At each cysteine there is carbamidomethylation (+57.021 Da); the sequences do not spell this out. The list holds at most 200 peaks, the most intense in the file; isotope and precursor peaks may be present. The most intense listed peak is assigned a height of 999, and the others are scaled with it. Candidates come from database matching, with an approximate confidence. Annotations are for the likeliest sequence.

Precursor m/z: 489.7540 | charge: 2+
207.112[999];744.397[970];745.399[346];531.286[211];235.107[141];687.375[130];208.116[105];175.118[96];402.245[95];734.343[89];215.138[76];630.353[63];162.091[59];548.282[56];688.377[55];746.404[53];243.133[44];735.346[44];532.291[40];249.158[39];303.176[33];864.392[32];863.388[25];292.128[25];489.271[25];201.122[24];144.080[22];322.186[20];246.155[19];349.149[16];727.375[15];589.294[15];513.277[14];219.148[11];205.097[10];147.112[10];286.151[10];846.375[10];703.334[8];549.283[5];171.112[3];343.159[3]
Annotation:
175.12,y1
303.18,y2
402.25,y3
531.29,y4
630.35,y5
687.38,y6
744.40,y7
235.11,b2
292.13,b3
349.15,b4
286.15,y2-NH3
513.28,y4-H2O
727.38,y7-NH3
207.11,a2
205.10,internal FG
343.16,internal GGVQ[Deamidated]
208.12,a2 isotope
532.29,y4 isotope
688.38,y6 isotope
745.40,y7 isotope
746.40,y7 2nd isotope
Candidate: SFGGVQ[Deamidated]VQR, 0.99
Mods: deamidation on Q6 | Calculated monoisotopic mass: 977.4930 Da | Precursor error: +0.4 ppm | Bond coverage: 7 of 8 | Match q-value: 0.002 | Precursor neutral mass: 977.493 Da | Order taken from the database: S1-F2

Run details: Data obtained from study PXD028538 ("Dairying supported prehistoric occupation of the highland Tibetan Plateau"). Digestion was done with trypsin. The spectra were recorded on Q Exactive.